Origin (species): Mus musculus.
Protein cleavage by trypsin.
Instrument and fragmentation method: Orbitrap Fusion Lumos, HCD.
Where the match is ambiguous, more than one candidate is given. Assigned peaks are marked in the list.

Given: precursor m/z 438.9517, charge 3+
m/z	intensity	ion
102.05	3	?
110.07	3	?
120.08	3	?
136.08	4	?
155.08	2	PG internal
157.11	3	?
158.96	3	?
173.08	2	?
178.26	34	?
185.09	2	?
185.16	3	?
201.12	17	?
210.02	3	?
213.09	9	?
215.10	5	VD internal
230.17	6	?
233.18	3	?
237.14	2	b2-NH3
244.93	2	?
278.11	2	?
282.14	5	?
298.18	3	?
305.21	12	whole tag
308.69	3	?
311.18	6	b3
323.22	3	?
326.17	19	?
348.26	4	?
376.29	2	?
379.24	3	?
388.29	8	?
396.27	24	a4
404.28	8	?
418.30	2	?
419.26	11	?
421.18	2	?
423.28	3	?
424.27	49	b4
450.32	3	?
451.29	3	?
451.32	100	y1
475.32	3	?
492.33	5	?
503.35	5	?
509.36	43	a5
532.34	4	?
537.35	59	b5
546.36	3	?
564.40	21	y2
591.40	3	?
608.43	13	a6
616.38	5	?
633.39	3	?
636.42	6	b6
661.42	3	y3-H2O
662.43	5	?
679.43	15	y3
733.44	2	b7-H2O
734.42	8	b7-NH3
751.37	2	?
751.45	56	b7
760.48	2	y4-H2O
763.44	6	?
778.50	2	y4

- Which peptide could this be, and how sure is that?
  1. RPGIIVDLK[TMTpro] (confidence 99%)

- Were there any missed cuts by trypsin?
  No missed cleavages.

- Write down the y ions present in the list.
  y1, y2, y3 and y4.

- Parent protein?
  Nebulette (Nebl, B7ZCI2), residues 834 to 842.

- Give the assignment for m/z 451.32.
  The identity of the m/z 451.32 peak is y1: the last residue (K), charge 1+.